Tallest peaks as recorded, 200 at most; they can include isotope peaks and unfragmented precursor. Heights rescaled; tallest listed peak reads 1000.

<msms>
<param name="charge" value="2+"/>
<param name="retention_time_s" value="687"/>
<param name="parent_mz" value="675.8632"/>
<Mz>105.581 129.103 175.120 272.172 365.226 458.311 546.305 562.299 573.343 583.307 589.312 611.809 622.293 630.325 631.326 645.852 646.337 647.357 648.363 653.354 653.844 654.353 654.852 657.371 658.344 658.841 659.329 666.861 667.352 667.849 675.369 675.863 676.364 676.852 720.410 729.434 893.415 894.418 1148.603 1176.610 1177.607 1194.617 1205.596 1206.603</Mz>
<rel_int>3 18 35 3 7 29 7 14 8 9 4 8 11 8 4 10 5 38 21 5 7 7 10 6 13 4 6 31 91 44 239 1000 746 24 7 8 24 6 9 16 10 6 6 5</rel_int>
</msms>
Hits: {"KGGTYDRDAVLR": 0.99}
Molecular formula: C57H95N19O19
Calculated mass: 1349.7052 Da
Explained intensity: 81%
Bond coverage: 6 of 11
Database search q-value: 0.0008
From protein: UvrABC system protein B (uvrB, A0A1M6C369)
Residues: 166-177
Observed mass: 1349.712 Da
Order not fixed by the main ion series: G3-D6, A9-L11
Peak identities: 675.863 (p^2); 676.364 (p^2 iso1); 667.352 (p-NH3^2); 667.849 (p-NH3^2 iso1); 175.120 (y1); 666.861 (p-H2O^2); 458.311 (y4); 893.415 (b8); 1176.610 (b11); 622.293 (b6); 1177.607 (b11 iso1); 583.307 (y10^2); 573.343 (y5); 611.809 (y11^2); 729.434 (y6); 365.226 (y6^2); 1205.596 (y11-NH3); 894.418 (b8 iso1); 1206.603 (y11-NH3 iso1)

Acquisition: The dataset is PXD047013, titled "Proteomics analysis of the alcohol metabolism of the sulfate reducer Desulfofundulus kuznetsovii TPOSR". The sample material stems from Desulfofundulus sp. TPOSR. The sample: strain: TPOSR (DSM 110707); genome: GCF_011393055.1; material: cells; treatment: lactate (20 mM) as electron donor; time: mid-exponential phase. Protease: trypsin. Note that the data were acquired on Orbitrap Exploris 480 with HCD fragmentation.